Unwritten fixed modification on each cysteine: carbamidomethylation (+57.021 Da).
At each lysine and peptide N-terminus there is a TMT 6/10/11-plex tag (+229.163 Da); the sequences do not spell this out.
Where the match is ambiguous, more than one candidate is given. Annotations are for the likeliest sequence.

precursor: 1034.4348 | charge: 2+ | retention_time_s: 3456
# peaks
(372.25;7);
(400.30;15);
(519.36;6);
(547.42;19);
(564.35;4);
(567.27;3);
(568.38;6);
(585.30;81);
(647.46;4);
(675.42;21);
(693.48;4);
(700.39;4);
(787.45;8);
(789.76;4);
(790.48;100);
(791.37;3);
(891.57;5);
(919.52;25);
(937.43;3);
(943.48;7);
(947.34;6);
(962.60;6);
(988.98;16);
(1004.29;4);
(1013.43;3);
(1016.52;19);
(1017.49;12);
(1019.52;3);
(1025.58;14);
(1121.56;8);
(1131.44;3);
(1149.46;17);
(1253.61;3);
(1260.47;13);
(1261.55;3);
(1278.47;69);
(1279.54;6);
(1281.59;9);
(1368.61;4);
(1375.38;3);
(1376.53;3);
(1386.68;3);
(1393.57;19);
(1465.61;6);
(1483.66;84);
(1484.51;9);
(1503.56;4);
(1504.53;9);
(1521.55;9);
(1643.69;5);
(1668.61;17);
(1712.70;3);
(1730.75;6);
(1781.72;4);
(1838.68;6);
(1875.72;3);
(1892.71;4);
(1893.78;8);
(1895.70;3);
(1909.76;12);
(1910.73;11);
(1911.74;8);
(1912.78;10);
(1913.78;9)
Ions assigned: a2 (372.25), b2 (400.30), a3 (519.36), b3 (547.42), y4-H2O (567.27), y4-NH3 (568.38), y4 (585.30), a4 (647.46), b4 (675.42), y5 (700.39), y6 (787.45), b5 (790.48), b5 13C (791.37), b6 (919.52), y7 (947.34), b7-H2O (1016.52), precursor-H2O 2+ (1025.58), b8 (1121.56), y9-H2O (1131.44), y9 (1149.46), a9 (1253.61), y10-H2O (1260.47), y10 (1278.47), y10 13C (1279.54), b9 (1281.59), b10 (1368.61), y11 (1393.57), b11-H2O (1465.61), b11 (1483.66), b11 13C (1484.51), y12-H2O (1503.56), y12-NH3 (1504.53), y12 (1521.55), b12 (1643.69), y13 (1668.61), b13-H2O (1712.70), b13 (1730.75), y14 (1781.72), b14-H2O (1875.72), b14 (1893.78)
Potential peptides:
1. GLFQDEDSCSDCSYR - 0.99
Theoretical neutral mass: 2066.8513 Da | Mass error: +1.8 ppm | Matched intensity: 82% | Backbone bonds with an ion: 13 of 14 | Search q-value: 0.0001 | From protein: SHC SH2 domain-binding protein 1 (SHCBP1, Q8NEM2) | Observed mass: 2066.855 Da | Residues whose order the peaks leave open: D7-S8

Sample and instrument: The biological material was derived from Homo sapiens. Conditions of this sample: run type: fraction series; strain: Jurkat; material: cells; health: T-cell acute lymphoblastic leukemia cell line; time: 4 hours; tmt channels: vehicle (DMSO) x3, ALV1 1 µM, ALV2 1 µM; fraction: 8. Digestion: trypsin. The instrument was Orbitrap Fusion Lumos, and the fragmentation method was CID. Low-resolution MS/MS; allow 0.5 m/z on fragment masses.